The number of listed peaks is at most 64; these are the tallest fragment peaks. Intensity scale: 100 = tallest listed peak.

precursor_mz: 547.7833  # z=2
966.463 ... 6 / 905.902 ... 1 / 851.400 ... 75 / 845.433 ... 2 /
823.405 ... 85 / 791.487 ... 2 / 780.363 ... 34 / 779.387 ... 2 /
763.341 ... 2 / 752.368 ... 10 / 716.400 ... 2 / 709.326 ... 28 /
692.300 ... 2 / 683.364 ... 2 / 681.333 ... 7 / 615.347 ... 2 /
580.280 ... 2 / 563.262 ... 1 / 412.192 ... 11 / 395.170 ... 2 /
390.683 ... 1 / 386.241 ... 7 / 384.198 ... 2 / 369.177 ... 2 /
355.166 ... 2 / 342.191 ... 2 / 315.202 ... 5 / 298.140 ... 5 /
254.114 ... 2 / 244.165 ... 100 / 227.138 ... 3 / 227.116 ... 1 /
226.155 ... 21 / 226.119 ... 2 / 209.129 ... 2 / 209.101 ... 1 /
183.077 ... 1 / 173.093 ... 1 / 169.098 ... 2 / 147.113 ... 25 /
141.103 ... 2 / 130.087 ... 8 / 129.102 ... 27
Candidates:
- [-17.0265]-QGSRPAEAAPK [0.99]
Mods: cyclisation to pyroglutamate on the N-terminus
Error: +0.4 ppm
Intensity explained: 94%
Measured neutral mass: 1093.552 Da
Residues whose order the peaks leave open: Q1-R4, P5-A6
Fragment matches: 147.113: y1, 244.165: y2, 315.202: y3, 386.241: y4, 342.191: y7++, 412.192: b4, 580.280: b6, 709.326: b7, 355.166: b7++, 780.363: b8, 390.683: b8++, 851.400: b9, 129.102: y1-H2O, 130.087: y1-NH3, 226.155: y2-H2O, 227.138: y2-NH3, 395.170: b4-NH3, 563.262: b6-NH3, 692.300: b7-NH3, 763.341: b8-NH3, 384.198: a4, 681.333: a7, 752.368: a8, 823.405: a9, 141.103: int PA-CO, 169.098: int PA, 298.140: int PAE, 369.177: int PAEA

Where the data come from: The sample: material: resting conidia. The peptides result from digestion with trypsin. These spectra were measured on Q Exactive.